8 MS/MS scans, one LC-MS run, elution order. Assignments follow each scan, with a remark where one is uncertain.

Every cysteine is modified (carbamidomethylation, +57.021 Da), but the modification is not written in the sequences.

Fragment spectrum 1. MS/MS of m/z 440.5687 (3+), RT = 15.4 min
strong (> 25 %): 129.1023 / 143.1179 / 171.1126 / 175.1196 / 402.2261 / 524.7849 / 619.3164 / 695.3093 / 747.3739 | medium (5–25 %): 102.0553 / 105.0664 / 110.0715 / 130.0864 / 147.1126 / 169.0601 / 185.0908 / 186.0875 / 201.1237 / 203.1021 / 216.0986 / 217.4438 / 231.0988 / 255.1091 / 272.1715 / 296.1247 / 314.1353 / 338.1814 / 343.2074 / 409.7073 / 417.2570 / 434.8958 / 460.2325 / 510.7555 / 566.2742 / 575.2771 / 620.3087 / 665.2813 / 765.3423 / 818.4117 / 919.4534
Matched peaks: [(175.1196, "y1 +R"), (343.2074, "y6^2+"), (524.7849, "y9^2+ +PHE"), (402.2261, "y10^3+ +R"), (255.1091, "b2-17"), (434.8958, "precursor-17^3+"), (102.0553, "imm. E"), (110.0715, "imm. H")]
Match: DRPHEGTRPVR, 90%
Molecular formula: C54H90N22O17
Intensity explained: 24%

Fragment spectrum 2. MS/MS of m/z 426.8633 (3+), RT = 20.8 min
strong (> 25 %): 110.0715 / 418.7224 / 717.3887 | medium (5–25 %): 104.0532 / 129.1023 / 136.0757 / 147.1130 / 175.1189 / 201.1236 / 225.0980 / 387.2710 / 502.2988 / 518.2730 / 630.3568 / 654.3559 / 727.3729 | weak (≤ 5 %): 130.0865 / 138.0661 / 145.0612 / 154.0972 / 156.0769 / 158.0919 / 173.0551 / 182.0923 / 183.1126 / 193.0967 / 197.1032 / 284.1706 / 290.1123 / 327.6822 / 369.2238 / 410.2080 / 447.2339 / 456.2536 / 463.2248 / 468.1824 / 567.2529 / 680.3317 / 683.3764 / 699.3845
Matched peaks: [(175.1189, "y1 +R"), (463.2248, "y5"), (158.0919, "y1-17"), (201.1236, "a2")]
Match: DLKPCSDGSGSR, 60%
Looks chimeric with: HSQDVLR (2+, m/z 427.73): b2 225.0980, y3 387.2710, b4 468.1824, y4 502.2988, b5 567.2529, y5 630.3568, b6 680.3317, y6 717.3887

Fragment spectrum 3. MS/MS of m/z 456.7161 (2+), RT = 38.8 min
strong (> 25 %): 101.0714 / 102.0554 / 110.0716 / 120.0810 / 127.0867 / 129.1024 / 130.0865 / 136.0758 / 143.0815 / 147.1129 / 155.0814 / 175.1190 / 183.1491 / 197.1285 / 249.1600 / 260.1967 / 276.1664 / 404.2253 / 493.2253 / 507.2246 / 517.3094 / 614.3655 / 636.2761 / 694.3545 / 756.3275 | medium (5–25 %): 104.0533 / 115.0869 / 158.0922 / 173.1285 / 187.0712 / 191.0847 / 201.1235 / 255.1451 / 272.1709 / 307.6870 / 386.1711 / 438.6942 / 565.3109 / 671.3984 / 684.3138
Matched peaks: [(175.1190, "y1 +R"), (565.3109, "y4 +YVQ"), (694.3545, "y5 +E"), (158.0922, "y1-17"), (191.0847, "a2"), (101.0714, "imm. Q"), (102.0554, "imm. E"), (104.0533, "imm. M"), (136.0758, "imm. Y")]
Match: SMEYVQR, 95%
Molecular formula: C38H61N11O13S
Intensity explained: 22%

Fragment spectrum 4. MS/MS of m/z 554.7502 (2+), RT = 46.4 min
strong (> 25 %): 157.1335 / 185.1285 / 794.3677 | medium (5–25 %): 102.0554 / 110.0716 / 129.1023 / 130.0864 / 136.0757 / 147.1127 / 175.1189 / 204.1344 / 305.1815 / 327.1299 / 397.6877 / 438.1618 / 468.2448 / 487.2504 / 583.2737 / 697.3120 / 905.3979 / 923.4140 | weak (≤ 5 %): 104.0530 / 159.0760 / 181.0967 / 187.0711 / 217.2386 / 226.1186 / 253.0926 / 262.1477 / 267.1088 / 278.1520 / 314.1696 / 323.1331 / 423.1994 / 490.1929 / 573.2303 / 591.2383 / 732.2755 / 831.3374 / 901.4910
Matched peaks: [(147.1127, "y1 +K"), (278.1520, "y2 +M"), (253.0926, "b2 +HD"), (732.2755, "b6"), (831.3374, "b7 +V"), (129.1023, "y1-18"), (130.0864, "y1-17"), (104.0530, "imm. M"), (110.0716, "imm. H"), (136.0757, "imm. Y")]
Match: HDCVGYVMK, 90%
Molecular formula: C47H73N13O14S2
Intensity explained: 17%
Looks chimeric with: AIEPNDYTGK (2+, m/z 554.27): b2 185.1285, y2 204.1344, y3 305.1815, b3 314.1696, y4 468.2448, y5 583.2737, y6 697.3120, y7 794.3677, y8 923.4140

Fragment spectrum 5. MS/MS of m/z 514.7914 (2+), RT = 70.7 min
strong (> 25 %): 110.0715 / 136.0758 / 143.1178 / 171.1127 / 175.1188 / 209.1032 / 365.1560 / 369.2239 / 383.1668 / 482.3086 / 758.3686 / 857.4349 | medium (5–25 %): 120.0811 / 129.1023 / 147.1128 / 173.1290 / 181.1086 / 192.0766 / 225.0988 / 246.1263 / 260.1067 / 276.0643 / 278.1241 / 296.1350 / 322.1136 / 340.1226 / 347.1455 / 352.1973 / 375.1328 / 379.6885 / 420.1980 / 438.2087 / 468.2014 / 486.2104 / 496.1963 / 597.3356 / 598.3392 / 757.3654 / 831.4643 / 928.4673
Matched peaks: [(147.1128, "y1 +K"), (129.1023, "y1-18")]
Match: NGQALVALDK, 60%

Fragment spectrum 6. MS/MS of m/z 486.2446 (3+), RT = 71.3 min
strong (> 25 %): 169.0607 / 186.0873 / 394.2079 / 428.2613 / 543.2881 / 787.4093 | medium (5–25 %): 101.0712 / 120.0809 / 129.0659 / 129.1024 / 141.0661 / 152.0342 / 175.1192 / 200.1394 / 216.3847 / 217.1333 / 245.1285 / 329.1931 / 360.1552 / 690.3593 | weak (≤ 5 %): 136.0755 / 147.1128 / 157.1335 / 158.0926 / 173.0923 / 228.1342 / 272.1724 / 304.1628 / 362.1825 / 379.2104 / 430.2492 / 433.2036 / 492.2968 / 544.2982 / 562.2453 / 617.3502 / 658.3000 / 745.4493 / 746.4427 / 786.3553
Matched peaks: [(175.1192, "y1 +R"), (304.1628, "y2 +E"), (433.2036, "y3 +E"), (562.2453, "y4 +E"), (379.2104, "b3 +QHL"), (492.2968, "b4 +L"), (158.0926, "y1-17"), (362.1825, "b3-17"), (101.0712, "a1"), (120.0809, "imm. F")]
Match: QHLLFQQEEER, 90%
Molecular formula: C63H97N19O21
Intensity explained: 12%
Looks chimeric with: GQPFDVGPR (2+, m/z 486.75): b2 186.0873, y2 272.1724, y3 329.1931, y4 428.2613, y5 543.2881, y6 690.3593, y7 787.4093

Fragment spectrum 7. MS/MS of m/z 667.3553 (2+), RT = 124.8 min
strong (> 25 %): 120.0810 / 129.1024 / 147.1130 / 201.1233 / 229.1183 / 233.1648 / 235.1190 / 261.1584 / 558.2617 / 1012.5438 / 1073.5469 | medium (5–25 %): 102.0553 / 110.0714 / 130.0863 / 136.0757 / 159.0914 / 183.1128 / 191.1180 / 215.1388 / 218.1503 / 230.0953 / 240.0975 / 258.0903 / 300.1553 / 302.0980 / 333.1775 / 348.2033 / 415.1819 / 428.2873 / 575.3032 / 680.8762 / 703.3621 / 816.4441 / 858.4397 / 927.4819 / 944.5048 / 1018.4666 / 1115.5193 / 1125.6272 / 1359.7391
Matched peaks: [(147.1130, "y1 +K"), (218.1503, "y2 +A"), (333.1775, "y3 +D"), (575.3032, "y5 +EL"), (703.3621, "y6 +Q"), (816.4441, "y7 +L"), (944.5048, "y8 +Q"), (1073.5469, "y9 +E"), (261.1584, "b2 +FL"), (129.1024, "y1-18"), (130.0863, "y1-17"), (201.1233, "y2-17"), (927.4819, "y8-17"), (233.1648, "a2"), (300.1553, "LDA internal"), (102.0553, "imm. E"), (120.0810, "imm. F")]
Match: FLEQLQELDAK, 99%
Molecular formula: C60H96N14O20
Intensity explained: 50%
Looks chimeric with: LDGEIIPHIPANQEVLNK (3+, m/z 667.37): b2 229.1183, b4 415.1819, y9 1012.5438, y10 1125.6272, y12 1359.7391

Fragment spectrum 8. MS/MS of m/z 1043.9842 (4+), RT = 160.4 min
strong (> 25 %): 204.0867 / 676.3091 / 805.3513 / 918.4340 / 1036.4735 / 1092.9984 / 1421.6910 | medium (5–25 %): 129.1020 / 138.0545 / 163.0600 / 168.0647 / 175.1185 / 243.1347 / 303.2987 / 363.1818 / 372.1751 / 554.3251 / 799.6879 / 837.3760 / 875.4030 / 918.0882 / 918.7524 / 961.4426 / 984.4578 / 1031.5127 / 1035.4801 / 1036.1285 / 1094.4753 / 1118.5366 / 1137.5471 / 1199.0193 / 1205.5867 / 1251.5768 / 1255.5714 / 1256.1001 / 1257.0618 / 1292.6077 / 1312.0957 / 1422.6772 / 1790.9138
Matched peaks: [(175.1185, "y1 +R"), (363.1818, "y3 +MG"), (676.3091, "y6 +PSE"), (805.3513, "y7 +E"), (918.4340, "y8 +L"), (1031.5127, "y9 +L"), (1118.5366, "y10 +S"), (1205.5867, "y11 +S"), (1292.6077, "y12 +S"), (1035.4801, "b17^2+"), (1092.9984, "b18^2+ +D"), (1199.0193, "b20^2+ +PD"), (799.6879, "b20^3+"), (1255.5714, "b21^2+ +L"), (837.3760, "b21^3+"), (1312.0957, "b22^2+ +L"), (918.0882, "b23^3+ +E"), (243.1347, "EL internal"), (372.1751, "LEE internal")]
Match: KTQQFFDEAELHHQQMADPDLLEESSSLLEPSEMGR, 90%
Molecular formula: C178H274N48O64S2
Intensity explained: 63%

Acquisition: Taxonomy: Homo sapiens. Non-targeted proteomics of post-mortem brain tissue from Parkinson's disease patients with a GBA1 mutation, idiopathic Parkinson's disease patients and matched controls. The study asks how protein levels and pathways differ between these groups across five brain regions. Tissue lysed in 5% SDS, S-Trap digestion with trypsin, nanoUPLC C18 (T3 HSS) 150 min gradient, Q Exactive HFX, data-dependent acquisition Top20. Recorded for this sample: material: brain tissue; clinical group: idiopathic Parkinson's disease. Cleavage enzyme: trypsin. Method used for fragmentation: HCD.